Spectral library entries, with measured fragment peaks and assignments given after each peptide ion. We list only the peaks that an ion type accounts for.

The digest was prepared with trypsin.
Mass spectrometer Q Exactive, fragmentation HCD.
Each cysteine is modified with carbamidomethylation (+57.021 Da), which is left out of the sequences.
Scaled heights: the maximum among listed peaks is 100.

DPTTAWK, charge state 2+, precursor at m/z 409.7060
1) 70.065,100 "Imm-P"
2) 74.060,19 "Imm-T"
3) 84.081,25 "Imm-K-NH3"
4) 88.039,13 "a1"
5) 129.102,22 "y1-H2O"
6) 130.086,18 "y1-NH3"
7) 147.112,33 "y1"
8) 159.092,18 "Imm-W"
9) 171.113,8 "internal-PT-CO"
10) 185.092,55 "a2"
11) 195.076,6 "b2-H2O"
12) 199.108,7 "internal-PT"
13) 213.087,19 "b2"
14) 314.134,4 "b3"
15) 333.191,28 "y2"
16) 352.191,18 "y6 2+"
17) 404.229,11 "y3"
18) 505.275,21 "y4"
19) 606.324,24 "y5"
Est. probability: 99%